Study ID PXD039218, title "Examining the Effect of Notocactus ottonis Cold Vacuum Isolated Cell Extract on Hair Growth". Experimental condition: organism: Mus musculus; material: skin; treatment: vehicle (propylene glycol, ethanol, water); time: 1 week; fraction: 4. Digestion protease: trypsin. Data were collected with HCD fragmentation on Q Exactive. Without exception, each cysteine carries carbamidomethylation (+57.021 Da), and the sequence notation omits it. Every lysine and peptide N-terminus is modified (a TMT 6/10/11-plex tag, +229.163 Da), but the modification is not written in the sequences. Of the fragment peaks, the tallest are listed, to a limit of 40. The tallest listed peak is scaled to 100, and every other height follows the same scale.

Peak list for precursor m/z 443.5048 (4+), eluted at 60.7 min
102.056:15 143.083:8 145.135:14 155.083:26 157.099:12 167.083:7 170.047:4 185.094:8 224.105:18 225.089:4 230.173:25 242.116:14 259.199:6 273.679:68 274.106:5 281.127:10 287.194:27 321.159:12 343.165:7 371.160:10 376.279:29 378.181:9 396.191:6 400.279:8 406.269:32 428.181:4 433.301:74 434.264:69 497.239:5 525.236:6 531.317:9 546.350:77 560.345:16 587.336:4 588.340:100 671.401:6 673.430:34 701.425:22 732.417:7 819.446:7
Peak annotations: y1 +K at 376.279, y2 +G at 433.301, y3 +P[Oxidation] at 546.350, y3^2 at 273.679, y5 +GE at 732.417, y6 +S at 819.446, b1 +G at 287.194, b2 +F at 434.264, b3 +P at 531.317, b4 +G at 588.340, b5 +L at 701.425, a1 at 259.199, a2 at 406.269, a4 at 560.345, a5 at 673.430, internal-PG at 155.083, internal-PS-CO at 157.099, internal-PS-H2O at 167.083, internal-PS at 185.094, internal-GPS-H2O at 224.105, internal-GPS at 242.116, internal-SGE at 274.106, internal-PSGE at 371.160, internal-PGPSG at 396.191, internal-PGPSGE at 525.236, imm. E at 102.056, whole tag at 230.173
First choice: GFPGLPGPSGEP[Oxidation]GK
Reliability: 90%
Modified residues: oxidation on P12; Molecular formula: C75[13C]8H129N17[15N]2O23; Monoisotopic mass: 1769.9718 Da; Intensity explained: 88%; Bonds covered: 10 of 13; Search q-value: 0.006